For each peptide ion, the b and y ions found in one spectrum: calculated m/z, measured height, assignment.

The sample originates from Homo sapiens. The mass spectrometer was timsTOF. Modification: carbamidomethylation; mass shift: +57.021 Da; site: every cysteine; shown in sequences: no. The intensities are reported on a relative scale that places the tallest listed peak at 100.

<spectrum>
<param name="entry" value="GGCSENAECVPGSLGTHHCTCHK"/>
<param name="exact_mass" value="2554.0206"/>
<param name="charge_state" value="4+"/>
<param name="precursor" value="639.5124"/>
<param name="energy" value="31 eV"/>
<peaks>
<Peak mz="275.081" intensity="14" label="b3"/>
<Peak mz="284.172" intensity="7" label="y2"/>
<Peak mz="362.113" intensity="21" label="b4"/>
<Peak mz="421.673" intensity="22" label="y6^2"/>
<Peak mz="444.202" intensity="17" label="y3"/>
<Peak mz="491.155" intensity="11" label="b5"/>
<Peak mz="545.250" intensity="17" label="y4"/>
<Peak mz="569.237" intensity="22" label="y9^2"/>
<Peak mz="605.198" intensity="16" label="b6"/>
<Peak mz="625.779" intensity="21" label="y10^2"/>
<Peak mz="669.296" intensity="9" label="y11^2"/>
<Peak mz="676.236" intensity="16" label="b7"/>
<Peak mz="697.806" intensity="25" label="y12^2"/>
<Peak mz="705.281" intensity="27" label="y5"/>
<Peak mz="746.333" intensity="100" label="y13^2"/>
<Peak mz="795.867" intensity="12" label="y14^2"/>
<Peak mz="805.278" intensity="23" label="b8"/>
<Peak mz="842.340" intensity="7" label="y6"/>
<Peak mz="875.882" intensity="14" label="y15^2"/>
<Peak mz="965.309" intensity="12" label="b9"/>
<Peak mz="979.398" intensity="10" label="y7"/>
<Peak mz="1032.943" intensity="4" label="y18^2"/>
<Peak mz="1064.377" intensity="9" label="b10"/>
<Peak mz="1080.446" intensity="7" label="y8"/>
<Peak mz="1137.468" intensity="5" label="y9"/>
</peaks>
</spectrum>

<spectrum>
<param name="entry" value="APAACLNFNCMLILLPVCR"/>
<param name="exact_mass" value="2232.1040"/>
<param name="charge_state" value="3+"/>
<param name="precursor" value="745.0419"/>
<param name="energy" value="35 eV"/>
<peaks>
<Peak mz="311.171" intensity="14" label="b4"/>
<Peak mz="322.681" intensity="34" label="y5^2"/>
<Peak mz="335.150" intensity="16" label="y2"/>
<Peak mz="434.218" intensity="17" label="y3"/>
<Peak mz="471.202" intensity="9" label="b5"/>
<Peak mz="531.271" intensity="100" label="y4"/>
<Peak mz="644.355" intensity="56" label="y5"/>
<Peak mz="698.329" intensity="33" label="b7"/>
<Peak mz="757.439" intensity="30" label="y6"/>
<Peak mz="845.397" intensity="9" label="b8"/>
<Peak mz="870.523" intensity="31" label="y7"/>
<Peak mz="959.440" intensity="13" label="b9"/>
<Peak mz="983.607" intensity="18" label="y8"/>
<Peak mz="1114.647" intensity="5" label="y9"/>
<Peak mz="1119.471" intensity="19" label="b10"/>
<Peak mz="1250.511" intensity="10" label="b11"/>
<Peak mz="1363.596" intensity="13" label="b12"/>
<Peak mz="1476.680" intensity="11" label="b13"/>
</peaks>
</spectrum>

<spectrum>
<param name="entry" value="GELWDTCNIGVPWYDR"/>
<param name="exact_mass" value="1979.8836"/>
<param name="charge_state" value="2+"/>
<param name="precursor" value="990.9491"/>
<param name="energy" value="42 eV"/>
<peaks>
<Peak mz="290.146" intensity="17" label="y2"/>
<Peak mz="300.155" intensity="6" label="b3"/>
<Peak mz="453.209" intensity="10" label="y3"/>
<Peak mz="486.235" intensity="22" label="b4"/>
<Peak mz="601.262" intensity="14" label="b5"/>
<Peak mz="639.289" intensity="14" label="y4"/>
<Peak mz="702.309" intensity="10" label="b6"/>
<Peak mz="736.341" intensity="100" label="y5"/>
<Peak mz="835.410" intensity="5" label="y6"/>
<Peak mz="862.340" intensity="15" label="b7"/>
<Peak mz="892.431" intensity="34" label="y7"/>
<Peak mz="976.383" intensity="8" label="b8"/>
<Peak mz="1005.515" intensity="14" label="y8"/>
<Peak mz="1089.467" intensity="13" label="b9"/>
<Peak mz="1119.558" intensity="8" label="y9"/>
<Peak mz="1146.488" intensity="11" label="b10"/>
<Peak mz="1245.557" intensity="20" label="b11"/>
<Peak mz="1279.589" intensity="11" label="y10"/>
<Peak mz="1380.636" intensity="13" label="y11"/>
<Peak mz="1495.663" intensity="7" label="y12"/>
<Peak mz="1681.743" intensity="5" label="y13"/>
</peaks>
</spectrum>

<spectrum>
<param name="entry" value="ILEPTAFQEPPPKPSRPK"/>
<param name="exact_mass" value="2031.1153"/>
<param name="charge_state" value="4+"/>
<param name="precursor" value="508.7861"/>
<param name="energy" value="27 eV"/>
<peaks>
<Peak mz="356.218" intensity="43" label="b3"/>
<Peak mz="405.253" intensity="67" label="y7^2"/>
<Peak mz="453.780" intensity="36" label="y8^2"/>
<Peak mz="502.306" intensity="100" label="y9^2"/>
<Peak mz="554.318" intensity="37" label="b5"/>
<Peak mz="566.827" intensity="21" label="y10^2"/>
<Peak mz="584.352" intensity="58" label="y5"/>
<Peak mz="625.356" intensity="35" label="b6"/>
<Peak mz="630.857" intensity="54" label="y11^2"/>
<Peak mz="704.391" intensity="38" label="y12^2"/>
<Peak mz="739.909" intensity="34" label="y13^2"/>
<Peak mz="772.424" intensity="23" label="b7"/>
<Peak mz="773.419" intensity="35" label="b14^2"/>
<Peak mz="790.433" intensity="28" label="y14^2"/>
<Peak mz="809.499" intensity="30" label="y7"/>
<Peak mz="906.552" intensity="16" label="y8"/>
<Peak mz="1003.605" intensity="20" label="y9"/>
</peaks>
</spectrum>

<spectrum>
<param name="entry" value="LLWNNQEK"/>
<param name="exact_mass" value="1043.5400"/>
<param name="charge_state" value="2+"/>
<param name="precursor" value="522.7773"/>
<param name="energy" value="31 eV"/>
<peaks>
<Peak mz="227.175" intensity="29" label="b2"/>
<Peak mz="404.214" intensity="39" label="y3"/>
<Peak mz="413.255" intensity="78" label="b3"/>
<Peak mz="518.257" intensity="47" label="y4"/>
<Peak mz="632.300" intensity="100" label="y5"/>
<Peak mz="641.341" intensity="31" label="b5"/>
<Peak mz="818.379" intensity="82" label="y6"/>
<Peak mz="898.442" intensity="36" label="b7"/>
<Peak mz="931.463" intensity="34" label="y7"/>
</peaks>
</spectrum>

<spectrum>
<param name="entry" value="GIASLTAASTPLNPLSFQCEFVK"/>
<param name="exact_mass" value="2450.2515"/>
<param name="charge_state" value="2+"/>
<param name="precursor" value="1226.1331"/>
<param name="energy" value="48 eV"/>
<peaks>
<Peak mz="393.250" intensity="89" label="y3"/>
<Peak mz="442.266" intensity="59" label="b5"/>
<Peak mz="543.314" intensity="80" label="b6"/>
<Peak mz="614.351" intensity="51" label="b7"/>
<Peak mz="682.323" intensity="96" label="y5"/>
<Peak mz="685.388" intensity="66" label="b8"/>
<Peak mz="772.420" intensity="94" label="b9"/>
<Peak mz="810.381" intensity="84" label="y6"/>
<Peak mz="873.468" intensity="44" label="b10"/>
<Peak mz="957.450" intensity="54" label="y7"/>
<Peak mz="1044.482" intensity="48" label="y8"/>
<Peak mz="1083.604" intensity="100" label="b12"/>
<Peak mz="1157.566" intensity="73" label="y9"/>
<Peak mz="1197.647" intensity="59" label="b13"/>
<Peak mz="1254.619" intensity="91" label="y10"/>
<Peak mz="1294.700" intensity="54" label="b14"/>
<Peak mz="1368.662" intensity="33" label="y11"/>
<Peak mz="1407.784" intensity="49" label="b15"/>
<Peak mz="1578.798" intensity="29" label="y13"/>
<Peak mz="1679.846" intensity="76" label="y14"/>
</peaks>
</spectrum>

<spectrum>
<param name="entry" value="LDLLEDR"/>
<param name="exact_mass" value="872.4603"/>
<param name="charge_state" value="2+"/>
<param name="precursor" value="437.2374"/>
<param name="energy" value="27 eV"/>
<peaks>
<Peak mz="229.118" intensity="10" label="b2"/>
<Peak mz="290.146" intensity="27" label="y2"/>
<Peak mz="342.202" intensity="6" label="b3"/>
<Peak mz="419.188" intensity="38" label="y3"/>
<Peak mz="455.286" intensity="5" label="b4"/>
<Peak mz="532.273" intensity="79" label="y4"/>
<Peak mz="645.357" intensity="100" label="y5"/>
<Peak mz="699.356" intensity="5" label="b6"/>
<Peak mz="760.384" intensity="89" label="y6"/>
</peaks>
</spectrum>

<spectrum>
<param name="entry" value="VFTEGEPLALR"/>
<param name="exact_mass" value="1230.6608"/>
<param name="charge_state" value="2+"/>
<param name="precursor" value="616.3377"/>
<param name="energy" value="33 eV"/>
<peaks>
<Peak mz="247.144" intensity="5" label="b2"/>
<Peak mz="288.203" intensity="11" label="y2"/>
<Peak mz="348.192" intensity="14" label="b3"/>
<Peak mz="359.240" intensity="17" label="y3"/>
<Peak mz="472.324" intensity="11" label="y4"/>
<Peak mz="477.234" intensity="4" label="b4"/>
<Peak mz="534.256" intensity="10" label="b5"/>
<Peak mz="569.377" intensity="86" label="y5"/>
<Peak mz="663.298" intensity="12" label="b6"/>
<Peak mz="698.420" intensity="34" label="y6"/>
<Peak mz="755.441" intensity="100" label="y7"/>
<Peak mz="884.484" intensity="29" label="y8"/>
<Peak mz="985.531" intensity="78" label="y9"/>
<Peak mz="1132.600" intensity="5" label="y10"/>
</peaks>
</spectrum>

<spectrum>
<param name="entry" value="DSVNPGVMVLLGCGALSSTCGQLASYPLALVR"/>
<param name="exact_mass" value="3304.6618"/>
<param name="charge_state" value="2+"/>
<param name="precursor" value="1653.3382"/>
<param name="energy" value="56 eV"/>
<peaks>
<Peak mz="387.271" intensity="100" label="y3"/>
<Peak mz="571.393" intensity="50" label="y5"/>
<Peak mz="668.445" intensity="81" label="y6"/>
<Peak mz="669.320" intensity="55" label="b7"/>
<Peak mz="831.509" intensity="38" label="y7"/>
<Peak mz="899.429" intensity="45" label="b9"/>
<Peak mz="918.541" intensity="59" label="y8"/>
<Peak mz="989.578" intensity="51" label="y9"/>
<Peak mz="1102.662" intensity="38" label="y10"/>
<Peak mz="1125.597" intensity="68" label="b11"/>
<Peak mz="1182.619" intensity="43" label="b12"/>
<Peak mz="1447.773" intensity="72" label="y13"/>
<Peak mz="1548.820" intensity="31" label="y14"/>
</peaks>
</spectrum>

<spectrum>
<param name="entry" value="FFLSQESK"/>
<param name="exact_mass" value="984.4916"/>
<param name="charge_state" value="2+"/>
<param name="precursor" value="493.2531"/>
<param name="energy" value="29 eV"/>
<peaks>
<Peak mz="295.144" intensity="24" label="b2"/>
<Peak mz="363.187" intensity="19" label="y3"/>
<Peak mz="491.246" intensity="32" label="y4"/>
<Peak mz="578.278" intensity="41" label="y5"/>
<Peak mz="691.362" intensity="100" label="y6"/>
<Peak mz="838.430" intensity="33" label="y7"/>
</peaks>
</spectrum>

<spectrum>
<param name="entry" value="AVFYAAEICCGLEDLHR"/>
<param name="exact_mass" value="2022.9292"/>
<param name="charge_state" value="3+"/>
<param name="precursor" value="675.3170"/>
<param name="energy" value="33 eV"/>
<peaks>
<Peak mz="213.135" intensity="100" label="y3^2"/>
<Peak mz="312.178" intensity="43" label="y2"/>
<Peak mz="318.181" intensity="49" label="b3"/>
<Peak mz="425.262" intensity="40" label="y3"/>
<Peak mz="540.289" intensity="56" label="y4"/>
<Peak mz="552.282" intensity="28" label="b5"/>
<Peak mz="636.795" intensity="47" label="y10^2"/>
<Peak mz="669.331" intensity="32" label="y5"/>
<Peak mz="701.316" intensity="31" label="y11^2"/>
<Peak mz="736.835" intensity="13" label="y12^2"/>
<Peak mz="752.361" intensity="44" label="b7"/>
<Peak mz="772.353" intensity="54" label="y13^2"/>
<Peak mz="782.416" intensity="28" label="y6"/>
<Peak mz="839.437" intensity="31" label="y7"/>
<Peak mz="853.885" intensity="48" label="y14^2"/>
<Peak mz="865.445" intensity="26" label="b8"/>
<Peak mz="927.419" intensity="59" label="y15^2"/>
<Peak mz="999.468" intensity="16" label="y8"/>
<Peak mz="1159.498" intensity="44" label="y9"/>
<Peak mz="1272.582" intensity="55" label="y10"/>
<Peak mz="1401.625" intensity="19" label="y11"/>
<Peak mz="1472.662" intensity="41" label="y12"/>
</peaks>
</spectrum>

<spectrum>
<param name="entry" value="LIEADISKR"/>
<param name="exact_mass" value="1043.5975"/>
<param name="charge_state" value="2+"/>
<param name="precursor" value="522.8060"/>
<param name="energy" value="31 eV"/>
<peaks>
<Peak mz="227.175" intensity="21" label="b2"/>
<Peak mz="356.218" intensity="8" label="b3"/>
<Peak mz="390.246" intensity="8" label="y3"/>
<Peak mz="427.255" intensity="7" label="b4"/>
<Peak mz="503.330" intensity="26" label="y4"/>
<Peak mz="542.282" intensity="4" label="b5"/>
<Peak mz="618.357" intensity="23" label="y5"/>
<Peak mz="655.366" intensity="10" label="b6"/>
<Peak mz="689.394" intensity="9" label="y6"/>
<Peak mz="818.437" intensity="100" label="y7"/>
<Peak mz="931.521" intensity="5" label="y8"/>
</peaks>
</spectrum>

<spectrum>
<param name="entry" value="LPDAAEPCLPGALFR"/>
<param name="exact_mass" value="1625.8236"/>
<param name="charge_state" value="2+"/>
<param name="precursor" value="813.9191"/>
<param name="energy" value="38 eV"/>
<peaks>
<Peak mz="322.187" intensity="57" label="y2"/>
<Peak mz="326.171" intensity="57" label="b3"/>
<Peak mz="397.208" intensity="24" label="b4"/>
<Peak mz="435.271" intensity="40" label="y3"/>
<Peak mz="468.245" intensity="89" label="b5"/>
<Peak mz="506.309" intensity="37" label="y4"/>
<Peak mz="563.330" intensity="24" label="y5"/>
<Peak mz="597.288" intensity="100" label="b6"/>
<Peak mz="660.383" intensity="53" label="y6"/>
<Peak mz="694.341" intensity="22" label="b7"/>
<Peak mz="773.467" intensity="41" label="y7"/>
<Peak mz="854.371" intensity="82" label="b8"/>
<Peak mz="933.497" intensity="52" label="y8"/>
<Peak mz="967.455" intensity="39" label="b9"/>
<Peak mz="1030.550" intensity="100" label="y9"/>
<Peak mz="1064.508" intensity="36" label="b10"/>
<Peak mz="1159.593" intensity="49" label="y10"/>
<Peak mz="1230.630" intensity="39" label="y11"/>
<Peak mz="1301.667" intensity="28" label="y12"/>
<Peak mz="1305.651" intensity="32" label="b13"/>
<Peak mz="1416.694" intensity="39" label="y13"/>
<Peak mz="1452.719" intensity="28" label="b14"/>
</peaks>
</spectrum>

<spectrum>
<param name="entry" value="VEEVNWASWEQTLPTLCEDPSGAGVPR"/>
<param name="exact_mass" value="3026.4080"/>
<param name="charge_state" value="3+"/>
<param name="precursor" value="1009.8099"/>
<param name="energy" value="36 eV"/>
<peaks>
<Peak mz="272.172" intensity="64" label="y2"/>
<Peak mz="358.161" intensity="57" label="b3"/>
<Peak mz="370.706" intensity="54" label="y8^2"/>
<Peak mz="371.240" intensity="33" label="y3"/>
<Peak mz="457.229" intensity="26" label="b4"/>
<Peak mz="492.741" intensity="35" label="y10^2"/>
<Peak mz="556.320" intensity="35" label="y6"/>
<Peak mz="571.272" intensity="28" label="b5"/>
<Peak mz="572.756" intensity="53" label="y11^2"/>
<Peak mz="629.298" intensity="43" label="y12^2"/>
<Peak mz="728.348" intensity="100" label="y14^2"/>
<Peak mz="740.405" intensity="55" label="y8"/>
<Peak mz="757.352" intensity="57" label="b6"/>
<Peak mz="784.891" intensity="46" label="y15^2"/>
<Peak mz="828.389" intensity="56" label="b7"/>
<Peak mz="835.414" intensity="32" label="y16^2"/>
<Peak mz="855.432" intensity="62" label="y9"/>
<Peak mz="899.444" intensity="78" label="y17^2"/>
<Peak mz="915.421" intensity="34" label="b8"/>
<Peak mz="963.965" intensity="41" label="y18^2"/>
<Peak mz="984.474" intensity="18" label="y10"/>
<Peak mz="1057.005" intensity="59" label="y19^2"/>
<Peak mz="1100.521" intensity="59" label="y20^2"/>
<Peak mz="1101.500" intensity="28" label="b9"/>
<Peak mz="1136.039" intensity="56" label="y21^2"/>
<Peak mz="1144.505" intensity="18" label="y11"/>
<Peak mz="1230.543" intensity="31" label="b10"/>
<Peak mz="1257.589" intensity="19" label="y12"/>
<Peak mz="1286.100" intensity="42" label="y23^2"/>
<Peak mz="1358.601" intensity="25" label="b11"/>
<Peak mz="1358.637" intensity="30" label="y13"/>
<Peak mz="1455.690" intensity="14" label="y14"/>
<Peak mz="1459.649" intensity="27" label="b12"/>
<Peak mz="1572.733" intensity="24" label="b13"/>
<Peak mz="1669.821" intensity="28" label="y16"/>
</peaks>
</spectrum>